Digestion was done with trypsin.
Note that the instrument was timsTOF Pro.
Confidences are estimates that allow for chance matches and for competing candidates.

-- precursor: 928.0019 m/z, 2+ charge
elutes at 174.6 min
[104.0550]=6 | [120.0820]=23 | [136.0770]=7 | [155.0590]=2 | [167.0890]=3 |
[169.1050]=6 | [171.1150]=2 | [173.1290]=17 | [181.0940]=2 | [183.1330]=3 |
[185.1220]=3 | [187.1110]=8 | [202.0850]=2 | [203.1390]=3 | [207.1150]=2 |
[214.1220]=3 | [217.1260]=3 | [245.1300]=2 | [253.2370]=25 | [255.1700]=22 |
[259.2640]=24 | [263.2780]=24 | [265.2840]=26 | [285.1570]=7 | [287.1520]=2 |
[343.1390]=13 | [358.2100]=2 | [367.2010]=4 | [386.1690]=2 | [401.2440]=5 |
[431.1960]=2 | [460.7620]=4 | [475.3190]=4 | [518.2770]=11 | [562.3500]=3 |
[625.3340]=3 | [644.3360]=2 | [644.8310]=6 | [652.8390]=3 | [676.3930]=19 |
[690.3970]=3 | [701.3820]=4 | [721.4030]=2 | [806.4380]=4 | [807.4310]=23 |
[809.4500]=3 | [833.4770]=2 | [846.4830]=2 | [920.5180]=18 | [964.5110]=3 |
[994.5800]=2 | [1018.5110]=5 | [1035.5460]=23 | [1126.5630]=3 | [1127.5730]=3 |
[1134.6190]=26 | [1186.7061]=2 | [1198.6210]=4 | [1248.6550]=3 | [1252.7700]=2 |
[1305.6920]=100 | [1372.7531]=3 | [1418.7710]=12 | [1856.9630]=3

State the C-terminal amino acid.
A, that is, alanine.

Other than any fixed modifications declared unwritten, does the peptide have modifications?
Yes, modified as follows: a TMTpro tag on the N-terminus.

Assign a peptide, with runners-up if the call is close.
[TMTpro]-GISNMLDVNGLFSLA, 0.99

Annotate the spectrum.
imm. M 104.0550; imm. F 120.0820; y2 203.1390; int. ML 245.1300; int. NGL 285.1570; int. DVNG 386.1690; b2 475.3190; b3 562.3500; b4 676.3930; b5 807.4310; b6 920.5180; b7-NH3 1018.5110; b7 1035.5460; b8 1134.6190; b9 1248.6550; b11 1418.7710

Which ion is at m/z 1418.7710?
Identity of m/z 1418.7710: b11 - the first 11 residues (GISNMLDVNGL), charge 1+.